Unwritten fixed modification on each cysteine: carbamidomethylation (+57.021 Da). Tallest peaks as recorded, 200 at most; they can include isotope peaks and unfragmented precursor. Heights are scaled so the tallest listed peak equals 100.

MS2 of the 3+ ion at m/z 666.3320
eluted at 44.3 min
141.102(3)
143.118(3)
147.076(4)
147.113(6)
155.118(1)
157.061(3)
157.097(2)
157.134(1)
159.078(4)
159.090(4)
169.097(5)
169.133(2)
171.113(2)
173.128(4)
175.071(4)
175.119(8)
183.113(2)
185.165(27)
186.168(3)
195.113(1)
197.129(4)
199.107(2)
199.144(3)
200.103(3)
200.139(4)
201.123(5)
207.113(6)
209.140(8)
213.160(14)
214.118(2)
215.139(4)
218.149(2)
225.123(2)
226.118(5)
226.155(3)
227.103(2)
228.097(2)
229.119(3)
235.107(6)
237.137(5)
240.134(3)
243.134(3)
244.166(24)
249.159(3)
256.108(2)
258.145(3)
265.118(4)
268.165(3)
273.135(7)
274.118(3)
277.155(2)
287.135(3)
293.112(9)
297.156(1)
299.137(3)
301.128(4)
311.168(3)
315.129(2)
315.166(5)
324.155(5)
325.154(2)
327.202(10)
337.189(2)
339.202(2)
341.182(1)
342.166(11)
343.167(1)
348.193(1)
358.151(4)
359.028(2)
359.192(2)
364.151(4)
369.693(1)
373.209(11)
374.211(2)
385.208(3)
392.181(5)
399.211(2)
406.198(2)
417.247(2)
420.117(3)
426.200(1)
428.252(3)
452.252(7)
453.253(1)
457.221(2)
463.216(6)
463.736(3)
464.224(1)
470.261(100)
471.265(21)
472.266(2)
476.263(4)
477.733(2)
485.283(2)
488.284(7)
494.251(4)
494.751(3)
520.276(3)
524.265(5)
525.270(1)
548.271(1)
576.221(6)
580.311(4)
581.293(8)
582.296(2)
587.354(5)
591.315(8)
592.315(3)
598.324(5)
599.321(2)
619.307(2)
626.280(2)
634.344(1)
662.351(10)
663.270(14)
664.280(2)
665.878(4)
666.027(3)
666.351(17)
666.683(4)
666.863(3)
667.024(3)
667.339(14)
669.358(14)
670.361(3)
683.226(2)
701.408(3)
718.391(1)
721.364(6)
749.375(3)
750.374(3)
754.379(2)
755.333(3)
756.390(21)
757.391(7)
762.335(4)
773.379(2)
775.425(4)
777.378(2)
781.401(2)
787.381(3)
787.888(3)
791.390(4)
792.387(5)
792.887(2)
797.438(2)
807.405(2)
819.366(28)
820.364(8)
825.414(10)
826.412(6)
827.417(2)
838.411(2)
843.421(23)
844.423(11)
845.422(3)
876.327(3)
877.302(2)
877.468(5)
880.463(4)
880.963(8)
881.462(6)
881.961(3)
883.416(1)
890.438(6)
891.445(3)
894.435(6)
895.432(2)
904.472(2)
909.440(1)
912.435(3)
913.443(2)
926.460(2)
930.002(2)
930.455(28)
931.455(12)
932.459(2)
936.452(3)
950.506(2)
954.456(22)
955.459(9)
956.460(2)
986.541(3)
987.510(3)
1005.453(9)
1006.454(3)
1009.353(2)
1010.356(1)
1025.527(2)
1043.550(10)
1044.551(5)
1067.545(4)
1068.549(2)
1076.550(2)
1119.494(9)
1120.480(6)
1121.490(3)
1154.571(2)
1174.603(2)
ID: AKDLYAYELSSSAQPPEK, probability 99%
Modified residues: none; Calculated mass: 1995.9789 Da; Error: -2.4 ppm; Matched intensity: 50%; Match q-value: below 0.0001; Neutral mass: 1995.974 Da; Stretches of unproven order: A1-K2, P16-E17
Ions assigned:
147.113  y1
373.209  y3
470.261  y4
598.324  y5
669.358  y6
756.390  y7
843.421  y8
930.455  y9
200.139  b2
315.166  b3
428.252  b4
591.315  b5
662.351  b6
825.414  b7
954.456  b8
477.733  b8^2+
1067.545  b9
1154.571  b10
258.145  y2-H2O
452.252  y4-H2O
580.311  y5-H2O
581.293  y5-NH3
369.693  y7-H2O^2+
912.435  y9-H2O
457.221  y9-NH3^2+
1025.527  y10-H2O
183.113  b2-NH3
297.156  b3-H2O
807.405  b7-H2O
936.452  b8-H2O
926.460  a8
147.076  internal-SS-CO
157.061  internal-SS-H2O
159.078  internal-SA
173.128  internal-LS-CO
175.071  internal-SS
195.113  internal-PP
199.107  internal-PE-CO
200.103  internal-AQ
201.123  internal-LS
207.113  internal-YA-CO
215.139  internal-EL-CO
225.123  internal-EL-H2O
226.118  internal-QP
227.103  internal-PE
229.119  internal-DL
235.107  internal-YA
243.134  internal-EL
249.159  internal-LY-CO
265.118  internal-YE-CO
277.155  internal-LY
287.135  internal-SAQ
293.112  internal-YE
324.155  internal-PPE
348.193  internal-LYA
364.151  internal-AYE
392.181  internal-DLY
406.198  internal-YEL
463.216  internal-DLYA
520.276  internal-KDLY
374.211  y3 isotope
453.253  y4-H2O isotope
471.265  y4 isotope
472.266  y4 2nd isotope
582.296  y5-NH3 isotope
592.315  b5 isotope
670.361  y6 isotope
757.391  y7 isotope
826.412  b7 isotope
827.417  b7 2nd isotope
844.423  y8 isotope
845.422  y8 2nd isotope
913.443  y9-H2O isotope
931.455  y9 isotope
932.459  y9 2nd isotope
955.459  b8 isotope
956.460  b8 2nd isotope
1068.549  b9 isotope

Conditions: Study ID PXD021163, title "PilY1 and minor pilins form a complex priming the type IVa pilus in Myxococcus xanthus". Biological source: Myxococcus xanthus DK 1622. Sample conditions: strain: DK1622 derivative. Cleaved with trypsin. What were the spectra measured on? Q Exactive.